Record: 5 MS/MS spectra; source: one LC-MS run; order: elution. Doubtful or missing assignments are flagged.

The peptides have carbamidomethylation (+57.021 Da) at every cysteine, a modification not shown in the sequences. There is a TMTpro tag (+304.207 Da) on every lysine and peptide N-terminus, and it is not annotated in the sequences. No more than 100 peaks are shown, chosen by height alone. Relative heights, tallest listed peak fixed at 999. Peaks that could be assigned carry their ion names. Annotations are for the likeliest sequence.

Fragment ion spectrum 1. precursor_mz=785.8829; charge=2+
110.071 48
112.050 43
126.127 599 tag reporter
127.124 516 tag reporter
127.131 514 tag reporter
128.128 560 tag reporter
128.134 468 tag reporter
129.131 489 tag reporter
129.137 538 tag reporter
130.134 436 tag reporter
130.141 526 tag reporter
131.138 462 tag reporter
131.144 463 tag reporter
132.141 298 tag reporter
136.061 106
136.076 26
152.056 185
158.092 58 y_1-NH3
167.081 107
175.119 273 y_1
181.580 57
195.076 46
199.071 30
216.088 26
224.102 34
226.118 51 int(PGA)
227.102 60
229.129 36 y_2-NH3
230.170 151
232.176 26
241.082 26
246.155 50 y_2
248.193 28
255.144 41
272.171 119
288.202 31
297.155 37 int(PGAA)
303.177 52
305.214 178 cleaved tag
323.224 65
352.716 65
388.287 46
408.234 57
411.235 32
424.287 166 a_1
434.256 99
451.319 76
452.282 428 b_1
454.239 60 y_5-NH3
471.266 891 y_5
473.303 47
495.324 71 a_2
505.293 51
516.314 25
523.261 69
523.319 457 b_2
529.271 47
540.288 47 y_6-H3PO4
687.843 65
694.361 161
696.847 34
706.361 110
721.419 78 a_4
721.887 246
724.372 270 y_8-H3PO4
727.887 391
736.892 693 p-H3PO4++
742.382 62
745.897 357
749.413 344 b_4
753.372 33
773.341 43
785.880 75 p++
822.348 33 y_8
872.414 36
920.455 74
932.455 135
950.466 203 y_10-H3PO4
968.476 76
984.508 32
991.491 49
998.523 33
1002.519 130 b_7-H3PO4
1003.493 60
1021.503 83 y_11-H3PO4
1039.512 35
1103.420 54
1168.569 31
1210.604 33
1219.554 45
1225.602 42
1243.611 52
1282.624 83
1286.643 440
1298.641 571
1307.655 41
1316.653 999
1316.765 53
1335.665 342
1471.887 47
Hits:
  FAPEPSS[Phospho]PGAAR, fairly confident
Mods: phosphorylation on S7; Chemical formula: C60[13C]7H105N16[15N]2O23P; Error: -0.0 ppm; Share of listed intensity explained: 61%; Bond coverage: 6 of 11; Observed mass: 1569.751 Da

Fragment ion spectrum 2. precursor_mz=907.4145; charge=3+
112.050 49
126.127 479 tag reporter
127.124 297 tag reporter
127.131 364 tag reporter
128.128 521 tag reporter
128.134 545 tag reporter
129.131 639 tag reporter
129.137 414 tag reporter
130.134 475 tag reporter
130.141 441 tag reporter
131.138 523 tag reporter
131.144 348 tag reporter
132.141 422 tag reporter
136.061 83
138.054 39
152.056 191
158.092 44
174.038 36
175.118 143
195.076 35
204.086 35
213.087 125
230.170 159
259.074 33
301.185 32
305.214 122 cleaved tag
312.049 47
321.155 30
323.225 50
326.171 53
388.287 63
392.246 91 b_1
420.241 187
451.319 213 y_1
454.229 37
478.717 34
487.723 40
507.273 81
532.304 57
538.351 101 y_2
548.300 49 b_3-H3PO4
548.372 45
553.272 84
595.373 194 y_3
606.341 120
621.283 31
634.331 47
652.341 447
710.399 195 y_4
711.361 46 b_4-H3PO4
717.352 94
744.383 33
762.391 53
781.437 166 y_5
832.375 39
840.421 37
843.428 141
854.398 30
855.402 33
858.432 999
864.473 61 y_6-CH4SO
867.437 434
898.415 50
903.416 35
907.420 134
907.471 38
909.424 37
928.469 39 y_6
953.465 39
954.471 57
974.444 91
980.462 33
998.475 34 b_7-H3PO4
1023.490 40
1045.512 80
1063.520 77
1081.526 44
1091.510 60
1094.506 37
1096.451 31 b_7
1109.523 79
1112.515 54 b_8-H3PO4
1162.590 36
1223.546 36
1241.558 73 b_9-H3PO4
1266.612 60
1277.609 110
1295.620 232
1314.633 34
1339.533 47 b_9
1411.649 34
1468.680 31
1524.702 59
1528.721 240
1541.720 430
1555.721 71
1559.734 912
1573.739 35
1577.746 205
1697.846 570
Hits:
  SSS[Phospho]YSEANEPDLQM[Oxidation]AN[Deamidated]GSK, fairly confident
Mods: phosphorylation on S3, oxidation on M14 and deamidation on N16; Chemical formula: C97[13C]14H177N24[15N]4O46PS; Error: +1.3 ppm; Share of listed intensity explained: 45%; Bond coverage: 9 of 18; Observed mass: 2719.222 Da

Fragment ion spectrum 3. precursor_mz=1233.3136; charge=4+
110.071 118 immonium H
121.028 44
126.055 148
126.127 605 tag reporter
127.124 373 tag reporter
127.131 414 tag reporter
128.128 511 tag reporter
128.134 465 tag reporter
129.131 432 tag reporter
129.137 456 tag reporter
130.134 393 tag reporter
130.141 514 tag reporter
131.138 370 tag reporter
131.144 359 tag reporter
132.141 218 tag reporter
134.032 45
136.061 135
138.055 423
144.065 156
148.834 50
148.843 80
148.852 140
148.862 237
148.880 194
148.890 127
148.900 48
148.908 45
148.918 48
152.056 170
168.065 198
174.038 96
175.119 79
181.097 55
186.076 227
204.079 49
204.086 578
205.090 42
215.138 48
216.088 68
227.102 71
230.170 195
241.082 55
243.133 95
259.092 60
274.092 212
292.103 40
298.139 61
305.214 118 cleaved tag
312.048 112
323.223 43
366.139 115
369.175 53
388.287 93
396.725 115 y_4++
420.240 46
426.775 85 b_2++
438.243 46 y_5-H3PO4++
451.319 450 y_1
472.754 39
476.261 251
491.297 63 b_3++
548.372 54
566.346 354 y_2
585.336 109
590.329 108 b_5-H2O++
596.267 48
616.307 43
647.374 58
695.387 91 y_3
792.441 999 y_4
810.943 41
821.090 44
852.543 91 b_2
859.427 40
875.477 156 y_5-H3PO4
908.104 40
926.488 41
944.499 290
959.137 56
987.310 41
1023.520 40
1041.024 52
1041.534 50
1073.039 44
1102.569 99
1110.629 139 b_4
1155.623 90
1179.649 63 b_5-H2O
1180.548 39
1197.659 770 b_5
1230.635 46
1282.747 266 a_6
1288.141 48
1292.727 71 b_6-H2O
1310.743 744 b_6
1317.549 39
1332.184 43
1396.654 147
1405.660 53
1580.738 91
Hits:
  KDEESIPM[Oxidation]ETEETHLEDTAESQQNGEEGTST[Phospho]PEDK as its M+1 isotope, leaning
  KDEESIPM[Oxidation]ETEETHLEDTAES[Phospho]QQN[Deamidated]GEEGTSTPEDK, doubtful
Observed mass: 4929.225 Da (M+1 peak)

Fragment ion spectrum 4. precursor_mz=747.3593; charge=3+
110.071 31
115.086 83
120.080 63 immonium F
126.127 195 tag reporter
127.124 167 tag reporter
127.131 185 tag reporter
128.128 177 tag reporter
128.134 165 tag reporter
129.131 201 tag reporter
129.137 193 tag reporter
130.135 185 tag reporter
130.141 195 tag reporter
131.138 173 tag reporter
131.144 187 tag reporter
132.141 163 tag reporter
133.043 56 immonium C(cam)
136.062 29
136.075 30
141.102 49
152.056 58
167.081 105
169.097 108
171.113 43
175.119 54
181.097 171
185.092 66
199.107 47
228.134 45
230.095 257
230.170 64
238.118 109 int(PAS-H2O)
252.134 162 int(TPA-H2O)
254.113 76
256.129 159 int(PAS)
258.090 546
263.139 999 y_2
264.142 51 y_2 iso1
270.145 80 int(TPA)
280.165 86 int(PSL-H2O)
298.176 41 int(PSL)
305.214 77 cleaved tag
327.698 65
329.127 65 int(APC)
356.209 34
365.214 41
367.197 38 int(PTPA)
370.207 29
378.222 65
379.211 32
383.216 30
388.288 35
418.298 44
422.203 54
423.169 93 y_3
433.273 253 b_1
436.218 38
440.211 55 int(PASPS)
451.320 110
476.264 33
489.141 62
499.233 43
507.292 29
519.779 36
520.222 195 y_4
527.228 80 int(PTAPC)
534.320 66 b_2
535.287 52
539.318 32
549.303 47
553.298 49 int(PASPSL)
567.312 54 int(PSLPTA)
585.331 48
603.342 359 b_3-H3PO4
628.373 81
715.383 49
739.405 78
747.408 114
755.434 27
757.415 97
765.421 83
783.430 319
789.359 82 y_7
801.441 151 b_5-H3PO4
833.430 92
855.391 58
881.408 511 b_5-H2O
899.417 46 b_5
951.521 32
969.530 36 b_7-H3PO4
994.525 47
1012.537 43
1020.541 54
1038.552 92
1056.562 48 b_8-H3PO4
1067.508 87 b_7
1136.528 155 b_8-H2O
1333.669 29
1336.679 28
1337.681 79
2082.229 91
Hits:
  QTS[Phospho]PTPASPSLPTAPCPF, confident
Mods: phosphorylation on S3; Chemical formula: C90[13C]7H152N21[15N]2O33PS; Error: +0.2 ppm; Share of listed intensity explained: 60%; Bond coverage: 8 of 17; Observed mass: 2239.056 Da

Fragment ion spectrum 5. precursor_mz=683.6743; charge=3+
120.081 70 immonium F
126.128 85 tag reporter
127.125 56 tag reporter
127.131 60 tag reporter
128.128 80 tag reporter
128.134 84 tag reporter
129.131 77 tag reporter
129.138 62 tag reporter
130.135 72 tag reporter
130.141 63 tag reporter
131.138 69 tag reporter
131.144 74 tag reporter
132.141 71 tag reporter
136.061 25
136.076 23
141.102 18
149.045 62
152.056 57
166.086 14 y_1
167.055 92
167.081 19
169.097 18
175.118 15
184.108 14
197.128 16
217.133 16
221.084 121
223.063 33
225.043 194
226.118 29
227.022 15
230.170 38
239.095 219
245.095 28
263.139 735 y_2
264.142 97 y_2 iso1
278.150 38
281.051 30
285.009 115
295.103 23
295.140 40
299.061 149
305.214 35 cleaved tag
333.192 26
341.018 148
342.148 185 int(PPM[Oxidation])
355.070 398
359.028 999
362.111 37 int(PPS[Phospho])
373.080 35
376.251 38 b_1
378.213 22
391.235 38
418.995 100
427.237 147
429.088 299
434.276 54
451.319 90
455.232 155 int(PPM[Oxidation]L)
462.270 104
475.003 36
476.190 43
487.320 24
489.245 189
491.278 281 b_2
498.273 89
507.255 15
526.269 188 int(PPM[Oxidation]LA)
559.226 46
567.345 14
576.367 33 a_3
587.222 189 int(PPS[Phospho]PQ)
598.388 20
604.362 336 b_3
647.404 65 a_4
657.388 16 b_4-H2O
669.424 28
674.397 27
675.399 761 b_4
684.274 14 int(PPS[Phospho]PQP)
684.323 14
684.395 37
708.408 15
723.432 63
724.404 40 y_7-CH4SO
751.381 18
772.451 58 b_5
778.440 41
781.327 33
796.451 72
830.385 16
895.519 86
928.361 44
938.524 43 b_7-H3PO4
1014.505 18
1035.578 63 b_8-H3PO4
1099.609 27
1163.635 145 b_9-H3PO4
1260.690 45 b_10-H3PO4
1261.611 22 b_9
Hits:
  ADLAPPS[Phospho]PQPPM[Oxidation]LAPF, fairly confident
Mods: phosphorylation on S7 and oxidation on M12; Chemical formula: C85[13C]7H143N18[15N]2O28PS; Error: -0.2 ppm; Share of listed intensity explained: 48%; Bond coverage: 8 of 15; Observed mass: 2048.001 Da

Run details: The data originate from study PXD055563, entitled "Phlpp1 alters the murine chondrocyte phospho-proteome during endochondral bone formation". The analysed material came from Mus musculus. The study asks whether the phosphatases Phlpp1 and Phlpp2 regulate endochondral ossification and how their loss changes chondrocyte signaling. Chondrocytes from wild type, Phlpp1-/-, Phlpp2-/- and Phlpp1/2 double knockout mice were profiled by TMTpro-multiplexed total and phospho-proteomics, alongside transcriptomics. Recorded for this sample: material: chondrocytes; extract: phosphopeptide enriched (Fe-NTA); fraction: 07. The sample was digested using trypsin. Instrument of acquisition: Orbitrap Fusion Lumos.